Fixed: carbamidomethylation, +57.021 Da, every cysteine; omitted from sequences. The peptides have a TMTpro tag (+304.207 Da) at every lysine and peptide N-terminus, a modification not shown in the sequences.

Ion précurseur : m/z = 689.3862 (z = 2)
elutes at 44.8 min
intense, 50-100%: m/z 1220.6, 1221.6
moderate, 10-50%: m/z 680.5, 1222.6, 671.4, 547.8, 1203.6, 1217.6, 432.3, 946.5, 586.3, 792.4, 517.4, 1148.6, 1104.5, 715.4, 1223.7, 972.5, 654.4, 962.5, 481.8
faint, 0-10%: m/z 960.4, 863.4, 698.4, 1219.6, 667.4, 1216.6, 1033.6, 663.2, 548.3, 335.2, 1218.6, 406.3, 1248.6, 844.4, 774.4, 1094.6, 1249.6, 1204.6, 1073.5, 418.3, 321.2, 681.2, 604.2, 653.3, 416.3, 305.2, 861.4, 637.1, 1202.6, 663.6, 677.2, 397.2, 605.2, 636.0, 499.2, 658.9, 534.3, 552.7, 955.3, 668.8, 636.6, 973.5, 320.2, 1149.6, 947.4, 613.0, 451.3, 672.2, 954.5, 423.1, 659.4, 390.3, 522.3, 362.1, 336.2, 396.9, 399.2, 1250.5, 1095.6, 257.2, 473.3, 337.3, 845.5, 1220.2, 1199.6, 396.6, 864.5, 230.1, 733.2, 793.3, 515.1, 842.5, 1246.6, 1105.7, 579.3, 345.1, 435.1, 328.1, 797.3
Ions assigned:
- 416.3: y4
- 586.3: y6
- 715.4: y7
- 844.4: y8
- 972.5: y9
- 406.3: b1
- 534.3: b2
- 792.4: b4
- 863.4: b5
- 962.5: b6
- 1033.6: b7
- 1104.5: b8
- 1203.6: b9
- 698.4: y7-NH3
- 954.5: y9-H2O
- 517.4: b2-NH3
- 774.4: b4-H2O
- 680.5: parent-H2O++
- 793.3: b4 M+1
- 864.5: b5 M+1
- 973.5: y9 M+1
- 1105.7: b8 M+1
- 1204.6: b9 M+1
Top candidate: TQEEAVAAVR 0.99
Modifications: only the fixed ones
Calculated mass: 1376.7584 Da
Matched intensity: 27%
Protein match: L-fuco-beta-pyranose dehydrogenase (KY5_4944c, A0A291QEB7)
Protein positions: 58-67
Species: Streptomyces formicae
Precursor neutral mass: 1376.758 Da

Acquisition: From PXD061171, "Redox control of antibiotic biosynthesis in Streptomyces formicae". The sample originates from Streptomyces formicae. Digestion: trypsin. Fragmentation by CID; spectra measured on Orbitrap Eclipse. Expect fragment mass errors of up to 0.5 m/z.